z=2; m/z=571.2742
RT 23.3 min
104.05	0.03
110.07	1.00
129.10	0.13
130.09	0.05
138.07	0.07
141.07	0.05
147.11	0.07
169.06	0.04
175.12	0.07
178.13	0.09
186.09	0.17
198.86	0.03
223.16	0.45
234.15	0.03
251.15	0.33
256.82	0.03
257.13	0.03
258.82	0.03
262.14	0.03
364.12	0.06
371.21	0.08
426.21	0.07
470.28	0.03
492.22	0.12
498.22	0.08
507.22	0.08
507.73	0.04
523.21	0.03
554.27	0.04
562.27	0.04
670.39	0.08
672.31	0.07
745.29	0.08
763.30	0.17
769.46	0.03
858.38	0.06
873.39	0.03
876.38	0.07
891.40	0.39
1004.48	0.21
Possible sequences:
1. HLGLNDHADK plus a sodium ion in place of a proton (+21.982 Da), site not determined (strong)
Source protein: Isocitrate dehydrogenase [NAD] subunit 1, mitochondrial (IDH1, A0A1D8PEM5); Taxon: Candida albicans; Neutral mass: 1140.534 Da
Fragment ions:
104.05	0.03 n/a
110.07	1.00 Imm-H
129.10	0.13 y1-H2O
130.09	0.05 y1-NH3
138.07	0.07 n/a
141.07	0.05 n/a
147.11	0.07 y1
169.06	0.04 n/a
175.12	0.07 n/a
178.13	0.09 n/a
186.09	0.17 n/a
198.86	0.03 n/a
223.16	0.45 a2
234.15	0.03 n/a
251.15	0.33 b2
256.82	0.03 n/a
257.13	0.03 n/a
258.82	0.03 n/a
262.14	0.03 y2
364.12	0.06 n/a
371.21	0.08 n/a
426.21	0.07 n/a
470.28	0.03 n/a
492.22	0.12 n/a
498.22	0.08 b9²⁺
507.22	0.08 n/a
507.73	0.04 n/a
523.21	0.03 n/a
554.27	0.04 n/a
562.27	0.04 precursor-H2O²⁺
670.39	0.08 n/a
672.31	0.07 b6
745.29	0.08 n/a
763.30	0.17 n/a
769.46	0.03 n/a
858.38	0.06 n/a
873.39	0.03 y8-H2O
876.38	0.07 n/a
891.40	0.39 y8
1004.48	0.21 y9

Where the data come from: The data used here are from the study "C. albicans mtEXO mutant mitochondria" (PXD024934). The sample is from Candida albicans. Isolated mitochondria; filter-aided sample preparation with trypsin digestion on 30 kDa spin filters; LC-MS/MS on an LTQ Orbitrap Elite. Digestion of the proteins employed trypsin. The fragmentation method was HCD, and the measurements were made on LTQ Orbitrap Elite.